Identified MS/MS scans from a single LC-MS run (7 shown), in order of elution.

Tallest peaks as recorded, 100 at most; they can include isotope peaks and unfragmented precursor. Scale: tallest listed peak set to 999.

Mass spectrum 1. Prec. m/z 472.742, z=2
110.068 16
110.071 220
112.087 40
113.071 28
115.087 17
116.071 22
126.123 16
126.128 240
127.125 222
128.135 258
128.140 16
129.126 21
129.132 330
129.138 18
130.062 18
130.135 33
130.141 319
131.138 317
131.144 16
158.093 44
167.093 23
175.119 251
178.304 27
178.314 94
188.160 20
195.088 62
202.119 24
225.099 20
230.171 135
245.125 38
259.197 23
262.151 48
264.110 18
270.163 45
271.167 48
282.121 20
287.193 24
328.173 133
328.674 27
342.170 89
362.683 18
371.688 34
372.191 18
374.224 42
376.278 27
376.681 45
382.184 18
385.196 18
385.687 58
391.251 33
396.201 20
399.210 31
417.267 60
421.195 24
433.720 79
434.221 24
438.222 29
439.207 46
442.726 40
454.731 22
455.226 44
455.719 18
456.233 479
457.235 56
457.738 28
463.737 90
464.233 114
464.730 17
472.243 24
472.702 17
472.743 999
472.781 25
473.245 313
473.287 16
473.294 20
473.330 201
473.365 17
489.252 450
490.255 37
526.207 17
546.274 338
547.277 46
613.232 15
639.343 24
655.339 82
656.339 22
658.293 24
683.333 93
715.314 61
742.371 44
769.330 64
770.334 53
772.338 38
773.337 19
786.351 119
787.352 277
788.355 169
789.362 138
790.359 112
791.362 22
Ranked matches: {"(tmt)-GSDGHSR": "almost certain"}
Molecular formula: C34[13C]4H62N13[15N]O14 | Precursor neutral mass: 943.469 Da | Residues the ladder does not order: none
Identified fragments: immonium H at 110.071 | immonium R-NH3 at 112.087 | reporter ion at 126.123 | reporter ion at 126.128 | reporter ion at 127.125 | reporter ion at 128.135 | reporter ion at 128.140 | reporter ion at 129.126 | reporter ion at 129.132 | reporter ion at 129.138 | reporter ion at 130.135 | reporter ion at 130.141 | reporter ion at 131.138 | reporter ion at 131.144 | y1-NH3 at 158.093 | int(GH-CO) at 167.093 | y1 at 175.119 | int(GH) at 195.088 | int(HS) at 225.099 | cleaved tag at 230.171 | y2-NH3 at 245.125 | a1 at 259.197 | y2 at 262.151 | int(GHS-H2O) at 264.110 | int(GHS) at 282.121 | b1 at 287.193 | b5 2+ at 342.170 | b2 at 374.224 | b6-H2O 2+ at 376.681 | y3-NH3 at 382.184 | b6 2+ at 385.687 | y3 at 399.210 | y4-H2O at 438.222 | y4-NH3 at 439.207 | y4 at 456.233 | y4 iso1 at 457.235 | prec-H2O 2+ at 463.737 | prec-NH3 2+ at 464.233 | prec-NH3 2+ iso1 at 464.730 | prec 2+ at 472.743 | prec 2+ iso1 at 473.245 | b3 at 489.252 | b3 iso1 at 490.255 | b4 at 546.274 | b4 iso1 at 547.277 | a5 at 655.339 | a5 iso1 at 656.339 | y6 at 658.293 | b5 at 683.333

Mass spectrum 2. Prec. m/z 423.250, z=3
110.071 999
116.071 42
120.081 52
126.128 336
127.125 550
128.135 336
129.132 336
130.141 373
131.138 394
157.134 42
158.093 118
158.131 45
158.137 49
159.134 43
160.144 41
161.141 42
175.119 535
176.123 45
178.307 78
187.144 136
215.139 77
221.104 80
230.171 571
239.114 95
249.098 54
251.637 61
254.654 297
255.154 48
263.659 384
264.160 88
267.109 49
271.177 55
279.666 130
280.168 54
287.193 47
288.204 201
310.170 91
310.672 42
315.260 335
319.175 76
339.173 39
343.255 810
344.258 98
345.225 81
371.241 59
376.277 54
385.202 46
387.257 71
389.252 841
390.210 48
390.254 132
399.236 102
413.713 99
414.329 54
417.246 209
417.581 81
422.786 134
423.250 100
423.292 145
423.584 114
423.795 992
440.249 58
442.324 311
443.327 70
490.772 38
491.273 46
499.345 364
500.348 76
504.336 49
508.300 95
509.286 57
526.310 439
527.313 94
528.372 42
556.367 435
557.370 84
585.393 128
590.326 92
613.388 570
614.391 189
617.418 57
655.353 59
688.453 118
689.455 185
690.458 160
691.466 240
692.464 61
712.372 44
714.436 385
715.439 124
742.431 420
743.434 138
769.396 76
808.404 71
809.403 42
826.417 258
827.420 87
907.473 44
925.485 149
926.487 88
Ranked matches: {"(tmt)-IVGGGEHTLR": "almost certain"}
Molecular formula: C52[13C]4H95N16[15N]O16 | Precursor neutral mass: 1266.728 Da | Residues the ladder does not order: none
Identified fragments: immonium H at 110.071 | reporter ion at 126.128 | reporter ion at 127.125 | reporter ion at 128.135 | reporter ion at 129.132 | reporter ion at 130.141 | reporter ion at 131.138 | y1-NH3 at 158.093 | y1 at 175.119 | y1 iso1 at 176.123 | int(TL-CO) at 187.144 | int(TL) at 215.139 | int(HT-H2O) at 221.104 | cleaved tag at 230.171 | int(HT) at 239.114 | int(EH-H2O) at 249.098 | y4-H2O 2+ at 254.654 | y4-H2O 2+ iso1 at 255.154 | y4 2+ at 263.659 | y4 2+ iso1 at 264.160 | int(EH) at 267.109 | y2-NH3 at 271.177 | y2 at 288.204 | a1 at 315.260 | y5-H2O 2+ at 319.175 | b1 at 343.255 | b1 iso1 at 344.258 | y3-H2O at 371.241 | y7 2+ at 385.202 | y3 at 389.252 | y3 iso1 at 390.254 | y8 2+ at 413.713 | a2 at 414.329 | prec-H2O 3+ at 417.246 | prec-H2O 3+ iso1 at 417.581 | prec 3+ at 423.250 | prec 3+ iso1 at 423.584 | b7 2+ at 440.249 | b2 at 442.324 | b2 iso1 at 443.327 | b8 2+ at 490.772 | b8 2+ iso1 at 491.273 | b3 at 499.345 | b3 iso1 at 500.348 | y4-H2O at 508.300 | y4-NH3 at 509.286 | y4 at 526.310 | y4 iso1 at 527.313 | a4 at 528.372 | b4 at 556.367 | b4 iso1 at 557.370 | a5 at 585.393 | b5 at 613.388 | b5 iso1 at 614.391 | y5 at 655.353 | y6 at 712.372 | a6 at 714.436 | a6 iso1 at 715.439 | b6 at 742.431 | b6 iso1 at 743.434 | y7 at 769.396 | y8-H2O at 808.404 | y8-H2O iso1 at 809.403 | y8 at 826.417 | y8 iso1 at 827.420 | y9-H2O at 907.473 | y9 at 925.485 | y9 iso1 at 926.487

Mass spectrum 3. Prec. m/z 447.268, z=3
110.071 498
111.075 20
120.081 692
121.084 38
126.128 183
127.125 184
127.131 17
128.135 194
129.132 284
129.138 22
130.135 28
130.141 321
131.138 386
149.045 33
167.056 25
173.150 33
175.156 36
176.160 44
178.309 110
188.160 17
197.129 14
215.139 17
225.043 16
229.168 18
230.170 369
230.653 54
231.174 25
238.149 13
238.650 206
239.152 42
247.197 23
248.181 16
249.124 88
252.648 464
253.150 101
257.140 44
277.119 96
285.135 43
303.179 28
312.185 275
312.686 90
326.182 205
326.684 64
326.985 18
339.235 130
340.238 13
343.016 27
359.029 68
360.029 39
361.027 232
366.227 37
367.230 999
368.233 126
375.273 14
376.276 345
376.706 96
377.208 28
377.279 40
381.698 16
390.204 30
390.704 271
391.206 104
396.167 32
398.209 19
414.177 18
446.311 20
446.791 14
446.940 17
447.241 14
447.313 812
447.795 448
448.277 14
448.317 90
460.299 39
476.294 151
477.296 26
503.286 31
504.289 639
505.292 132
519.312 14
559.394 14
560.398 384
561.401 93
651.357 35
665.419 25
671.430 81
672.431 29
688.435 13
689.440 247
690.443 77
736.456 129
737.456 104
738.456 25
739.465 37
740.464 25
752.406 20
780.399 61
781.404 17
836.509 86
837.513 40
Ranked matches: {"(tmt)-HHFELAK(tmt)": "highly likely"}
Molecular formula: C57[13C]8H100N14[15N]2O14 | Precursor neutral mass: 1338.782 Da | Residues the ladder does not order: L5-A6
Identified fragments: immonium H at 110.071 | immonium H iso1 at 111.075 | immonium F at 120.081 | immonium F iso1 at 121.084 | reporter ion at 126.128 | reporter ion at 127.125 | reporter ion at 127.131 | reporter ion at 128.135 | reporter ion at 129.132 | reporter ion at 129.138 | reporter ion at 130.135 | reporter ion at 130.141 | reporter ion at 131.138 | cleaved tag at 230.170 | cleaved tag iso1 at 231.174 | int(FE-CO) at 249.124 | b2 2+ at 252.648 | b2 2+ iso1 at 253.150 | int(HF-CO) at 257.140 | int(FE) at 277.119 | int(HF) at 285.135 | b3 2+ at 326.182 | b3 2+ iso1 at 326.684 | a1 at 339.235 | a1 iso1 at 340.238 | b1 at 367.230 | b1 iso1 at 368.233 | y1 at 376.276 | y1 iso1 at 377.279 | b4-H2O 2+ at 381.698 | int(FEL) at 390.204 | b4 2+ at 390.704 | b4 2+ iso1 at 391.206 | int(HFE-H2O) at 396.167 | int(HFE) at 414.177 | a2 at 476.294 | a2 iso1 at 477.296 | b2 at 504.289 | b2 iso1 at 505.292 | y3 at 560.398 | y3 iso1 at 561.401 | b3 at 651.357 | y4-H2O at 671.430 | y4-H2O iso1 at 672.431 | y4 at 689.440 | y4 iso1 at 690.443 | a4 at 752.406 | b4 at 780.399 | b4 iso1 at 781.404 | y5 at 836.509 | y5 iso1 at 837.513

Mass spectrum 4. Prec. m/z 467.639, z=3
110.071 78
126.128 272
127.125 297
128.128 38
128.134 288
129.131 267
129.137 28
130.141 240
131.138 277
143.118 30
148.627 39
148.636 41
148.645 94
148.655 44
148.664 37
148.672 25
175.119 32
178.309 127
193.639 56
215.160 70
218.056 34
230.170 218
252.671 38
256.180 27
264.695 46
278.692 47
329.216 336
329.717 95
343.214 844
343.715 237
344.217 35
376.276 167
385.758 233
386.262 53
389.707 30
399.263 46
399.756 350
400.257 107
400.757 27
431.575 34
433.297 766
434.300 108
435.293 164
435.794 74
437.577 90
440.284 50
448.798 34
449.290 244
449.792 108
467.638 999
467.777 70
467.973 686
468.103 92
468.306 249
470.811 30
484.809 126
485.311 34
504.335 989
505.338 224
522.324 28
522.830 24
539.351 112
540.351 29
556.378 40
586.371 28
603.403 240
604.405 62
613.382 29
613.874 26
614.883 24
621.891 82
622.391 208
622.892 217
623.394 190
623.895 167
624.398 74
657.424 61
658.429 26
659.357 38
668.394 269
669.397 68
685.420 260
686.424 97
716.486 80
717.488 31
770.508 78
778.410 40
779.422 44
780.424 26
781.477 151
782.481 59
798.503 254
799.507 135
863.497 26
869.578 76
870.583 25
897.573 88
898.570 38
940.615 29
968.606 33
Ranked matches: {"(tmt)-RAVELVAGK(tmt)": "almost certain"}
Molecular formula: C57[13C]8H115N15[15N]2O16 | Precursor neutral mass: 1399.895 Da | Residues the ladder does not order: A2-V3
Identified fragments: reporter ion at 126.128 | reporter ion at 127.125 | reporter ion at 128.128 | reporter ion at 128.134 | reporter ion at 129.131 | reporter ion at 129.137 | reporter ion at 130.141 | reporter ion at 131.138 | b1 2+ at 193.639 | cleaved tag at 230.170 | y3 2+ at 252.671 | b3 2+ at 278.692 | b4 2+ at 343.214 | b4 2+ iso1 at 343.715 | b4 2+ iso2 at 344.217 | y1 at 376.276 | b5 2+ at 399.756 | b5 2+ iso1 at 400.257 | b5 2+ iso2 at 400.757 | y2 at 433.297 | y2 iso1 at 434.300 | b2-NH3 at 440.284 | b6 2+ at 449.290 | b6 2+ iso1 at 449.792 | prec 3+ at 467.638 | prec 3+ iso1 at 467.973 | prec 3+ iso2 at 468.306 | b7 2+ at 484.809 | b7 2+ iso1 at 485.311 | y3 at 504.335 | y3 iso1 at 505.338 | b3-NH3 at 539.351 | b3-NH3 iso1 at 540.351 | b3 at 556.378 | y4-NH3 at 586.371 | y4 at 603.403 | y4 iso1 at 604.405 | a4 at 657.424 | a4 iso1 at 658.429 | b4-NH3 at 668.394 | b4-NH3 iso1 at 669.397 | b4 at 685.420 | b4 iso1 at 686.424 | y5 at 716.486 | y5 iso1 at 717.488 | a5 at 770.508 | b5-NH3 at 781.477 | b5-NH3 iso1 at 782.481 | b5 at 798.503 | b5 iso1 at 799.507 | a6 at 869.578 | a6 iso1 at 870.583 | b6 at 897.573 | b6 iso1 at 898.570 | a7 at 940.615 | b7 at 968.606

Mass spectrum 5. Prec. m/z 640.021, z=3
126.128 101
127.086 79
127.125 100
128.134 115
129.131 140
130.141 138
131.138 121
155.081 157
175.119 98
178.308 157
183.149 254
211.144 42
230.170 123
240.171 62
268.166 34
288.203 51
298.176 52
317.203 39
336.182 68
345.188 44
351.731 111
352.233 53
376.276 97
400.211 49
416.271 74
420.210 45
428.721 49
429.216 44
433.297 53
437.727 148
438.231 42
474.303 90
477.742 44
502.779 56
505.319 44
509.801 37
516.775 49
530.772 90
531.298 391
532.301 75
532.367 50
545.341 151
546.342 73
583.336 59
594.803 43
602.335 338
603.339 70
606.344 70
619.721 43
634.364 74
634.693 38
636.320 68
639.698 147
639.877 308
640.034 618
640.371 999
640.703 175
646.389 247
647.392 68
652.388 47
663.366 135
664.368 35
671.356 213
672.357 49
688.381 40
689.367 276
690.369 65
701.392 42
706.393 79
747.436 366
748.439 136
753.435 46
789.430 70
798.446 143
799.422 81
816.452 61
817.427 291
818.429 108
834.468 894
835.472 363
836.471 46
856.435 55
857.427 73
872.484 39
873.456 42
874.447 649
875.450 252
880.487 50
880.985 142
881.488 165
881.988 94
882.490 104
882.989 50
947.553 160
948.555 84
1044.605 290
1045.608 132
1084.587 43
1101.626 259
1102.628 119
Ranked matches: {"(tmt)-SVDASQGPISTTASVIR": "almost certain"}
Molecular formula: C78[13C]4H141N22[15N]O29 | Precursor neutral mass: 1917.041 Da | Residues the ladder does not order: S14-V15
Identified fragments: reporter ion at 126.128 | int(GP-CO) at 127.086 | reporter ion at 127.125 | reporter ion at 128.134 | reporter ion at 129.131 | reporter ion at 130.141 | reporter ion at 131.138 | int(GP) at 155.081 | y1 at 175.119 | int(PI-CO) at 183.149 | int(PI) at 211.144 | cleaved tag at 230.170 | int(GPI) at 268.166 | y2 at 288.203 | int(PIS) at 298.176 | b1 at 317.203 | b2 at 416.271 | y4 at 474.303 | b3 at 531.298 | b3 iso1 at 532.301 | y5 at 545.341 | y5 iso1 at 546.342 | b4 at 602.335 | b4 iso1 at 603.339 | y12-H2O 2+ at 606.344 | y6 at 646.389 | y6 iso1 at 647.392 | b5-H2O at 671.356 | b5-H2O iso1 at 672.357 | b5 at 689.367 | b5 iso1 at 690.369 | y7 at 747.436 | y7 iso1 at 748.439 | a6 at 789.430 | b6-H2O at 799.422 | y8-H2O at 816.452 | b6 at 817.427 | b6 iso1 at 818.429 | y8 at 834.468 | y8 iso1 at 835.472 | y8 iso2 at 836.471 | b7-H2O at 856.435 | b7-NH3 at 857.427 | b7 at 874.447 | b7 iso1 at 875.450 | y9 at 947.553 | y9 iso1 at 948.555 | y10 at 1044.605 | y10 iso1 at 1045.608 | b9 at 1084.587 | y11 at 1101.626 | y11 iso1 at 1102.628

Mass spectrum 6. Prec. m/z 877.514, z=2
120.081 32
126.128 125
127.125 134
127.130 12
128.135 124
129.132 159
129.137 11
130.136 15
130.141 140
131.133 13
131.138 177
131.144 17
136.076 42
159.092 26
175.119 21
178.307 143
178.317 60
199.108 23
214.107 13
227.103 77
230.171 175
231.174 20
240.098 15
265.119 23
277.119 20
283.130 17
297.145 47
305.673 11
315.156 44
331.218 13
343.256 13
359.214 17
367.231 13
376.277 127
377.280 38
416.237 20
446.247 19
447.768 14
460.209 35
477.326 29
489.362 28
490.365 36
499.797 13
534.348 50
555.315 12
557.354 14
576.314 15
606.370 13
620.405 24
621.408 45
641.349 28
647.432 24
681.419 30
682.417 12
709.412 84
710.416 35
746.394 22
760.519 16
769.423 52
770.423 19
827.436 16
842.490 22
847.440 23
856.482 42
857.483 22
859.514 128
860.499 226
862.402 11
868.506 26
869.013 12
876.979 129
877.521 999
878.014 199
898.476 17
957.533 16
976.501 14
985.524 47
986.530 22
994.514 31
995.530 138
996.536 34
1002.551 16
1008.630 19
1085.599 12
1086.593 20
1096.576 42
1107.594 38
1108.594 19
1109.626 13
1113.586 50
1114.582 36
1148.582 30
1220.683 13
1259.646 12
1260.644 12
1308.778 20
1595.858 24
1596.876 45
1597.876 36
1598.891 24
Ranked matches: {"(tmt)-SEGSGVTFLLGTK(tmt)": "almost certain"}
Molecular formula: C73[13C]8H134N16[15N]2O24 | Precursor neutral mass: 1753.013 Da | Residues the ladder does not order: S1-E2, G3-V6
Identified fragments: immonium F at 120.081 | reporter ion at 126.128 | reporter ion at 127.125 | reporter ion at 127.130 | reporter ion at 128.135 | reporter ion at 129.132 | reporter ion at 129.137 | reporter ion at 130.136 | reporter ion at 130.141 | reporter ion at 131.133 | reporter ion at 131.138 | reporter ion at 131.144 | cleaved tag at 230.171 | cleaved tag iso1 at 231.174 | y1 at 376.277 | y1 iso1 at 377.280 | b2 at 446.247 | y2 at 477.326 | y3 at 534.348 | y4 at 647.432 | b6 at 746.394 | y5 at 760.519 | b7 at 847.440 | prec-H2O 2+ at 868.506 | prec-H2O 2+ iso1 at 869.013 | b8-H2O at 976.501 | b8 at 994.514 | y7 at 1008.630 | b9 at 1107.594 | b9 iso1 at 1108.594 | b10 at 1220.683 | y11 at 1308.778

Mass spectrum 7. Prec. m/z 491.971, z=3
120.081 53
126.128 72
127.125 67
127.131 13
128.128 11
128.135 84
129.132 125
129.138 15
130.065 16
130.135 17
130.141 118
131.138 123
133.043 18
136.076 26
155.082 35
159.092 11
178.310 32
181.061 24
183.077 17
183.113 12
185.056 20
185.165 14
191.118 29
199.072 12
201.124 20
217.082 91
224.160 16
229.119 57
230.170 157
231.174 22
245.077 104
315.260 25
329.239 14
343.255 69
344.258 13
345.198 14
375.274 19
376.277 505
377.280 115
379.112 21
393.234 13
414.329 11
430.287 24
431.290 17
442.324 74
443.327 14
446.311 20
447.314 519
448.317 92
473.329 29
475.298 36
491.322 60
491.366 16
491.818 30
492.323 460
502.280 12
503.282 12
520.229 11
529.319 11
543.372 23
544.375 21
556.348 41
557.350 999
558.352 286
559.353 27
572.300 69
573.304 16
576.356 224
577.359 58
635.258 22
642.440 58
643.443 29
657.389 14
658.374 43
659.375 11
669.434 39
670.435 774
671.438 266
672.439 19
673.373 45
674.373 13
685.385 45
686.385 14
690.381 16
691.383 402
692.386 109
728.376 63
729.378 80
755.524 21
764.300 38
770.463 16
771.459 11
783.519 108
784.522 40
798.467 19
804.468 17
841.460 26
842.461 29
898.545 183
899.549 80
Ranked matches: {"(tmt)-LVDLLDEAK(tmt)": "almost certain"}
Molecular formula: C61[13C]8H118N12[15N]2O20 | Precursor neutral mass: 1472.891 Da | Residues the ladder does not order: none
Identified fragments: reporter ion at 126.128 | reporter ion at 127.125 | reporter ion at 127.131 | reporter ion at 128.128 | reporter ion at 128.135 | reporter ion at 129.132 | reporter ion at 129.138 | reporter ion at 130.135 | reporter ion at 130.141 | reporter ion at 131.138 | int(DL-CO) at 201.124 | int(DE-CO) at 217.082 | y2 2+ at 224.160 | int(DL) at 229.119 | cleaved tag at 230.170 | cleaved tag iso1 at 231.174 | int(DE) at 245.077 | a1 at 315.260 | b1 at 343.255 | b1 iso1 at 344.258 | y1 at 376.277 | y1 iso1 at 377.280 | a2 at 414.329 | y2-NH3 at 430.287 | b2 at 442.324 | b2 iso1 at 443.327 | y2 at 447.314 | y2 iso1 at 448.317 | b3 at 557.350 | b3 iso1 at 558.352 | b3 iso2 at 559.353 | y3 at 576.356 | y3 iso1 at 577.359 | a4 at 642.440 | a4 iso1 at 643.443 | b4 at 670.435 | b4 iso1 at 671.438 | b4 iso2 at 672.439 | y4-H2O at 673.373 | y4-H2O iso1 at 674.373 | y4 at 691.383 | y4 iso1 at 692.386 | a5 at 755.524 | b5 at 783.519 | b5 iso1 at 784.522 | y5 at 804.468 | b6 at 898.545 | b6 iso1 at 899.549

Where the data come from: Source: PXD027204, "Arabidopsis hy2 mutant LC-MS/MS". Biological source: Arabidopsis thaliana. Sample conditions: strain: Col-4; material: seedlings; genotype: wild type; medium: half-strength Murashige and Skoog, 1% sucrose, agar; fraction: 5. Cleavage enzyme: trypsin. Fragmentation: HCD; instrument: Orbitrap Fusion Lumos.